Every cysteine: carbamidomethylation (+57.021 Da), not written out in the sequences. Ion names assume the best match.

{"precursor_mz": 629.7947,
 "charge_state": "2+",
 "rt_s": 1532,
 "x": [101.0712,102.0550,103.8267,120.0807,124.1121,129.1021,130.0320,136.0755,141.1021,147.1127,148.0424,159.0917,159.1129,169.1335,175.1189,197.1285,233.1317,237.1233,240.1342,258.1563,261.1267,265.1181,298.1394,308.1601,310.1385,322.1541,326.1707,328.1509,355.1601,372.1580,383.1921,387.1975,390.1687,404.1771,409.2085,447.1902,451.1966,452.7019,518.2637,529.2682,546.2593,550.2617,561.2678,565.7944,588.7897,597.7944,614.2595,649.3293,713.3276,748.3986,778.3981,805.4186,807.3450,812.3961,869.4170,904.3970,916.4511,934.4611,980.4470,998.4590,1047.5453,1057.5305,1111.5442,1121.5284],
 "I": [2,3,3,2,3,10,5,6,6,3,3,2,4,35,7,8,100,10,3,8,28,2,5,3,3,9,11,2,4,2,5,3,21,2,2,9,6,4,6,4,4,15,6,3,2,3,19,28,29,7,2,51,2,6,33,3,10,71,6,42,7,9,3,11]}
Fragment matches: 175.1189: y1, 322.1541: y2, 451.1966: y3, 614.2595: y4, 713.3276: y5, 812.3961: y6, 869.4170: y7, 998.4590: y8, 1111.5442: y9, 261.1267: b2, 390.1687: b3, 447.1902: b4, 546.2593: b5, 258.1563: y2-CH4SO, 387.1975: y3-CH4SO, 550.2617: y4-CH4SO, 649.3293: y5-CH4SO, 748.3986: y6-CH4SO, 805.4186: y7-CH4SO, 934.4611: y8-CH4SO, 980.4470: y8-H2O, 1047.5453: y9-CH4SO, 197.1285: b2-CH4SO, 326.1707: b3-CH4SO, 372.1580: b3-H2O, 383.1921: b4-CH4SO, 233.1317: a2, 518.2637: a5, 597.7944: prec-CH4SO^2+, 102.0550: imm(E), 136.0755: imm(Y)
Suggested sequence: M[Oxidation]IEGVVYEM[Oxidation]R (confidence 99%)
Modifications: oxidation on M1 and oxidation on M9
Formula: C53H87N13O18S2
Precursor error: +1.2 ppm
Matched intensity: 77%
Bond coverage: 9 of 9
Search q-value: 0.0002
Stretches of unproven order: none

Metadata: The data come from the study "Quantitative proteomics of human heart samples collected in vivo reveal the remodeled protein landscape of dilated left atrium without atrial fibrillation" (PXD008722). The origin of the sample is Homo sapiens. Sample conditions: material: right atrium biopsy; clinical group: mitral valve regurgitation; fraction: 7. enzyme=trypsin. Fragmentation by HCD; spectra measured on Q Exactive.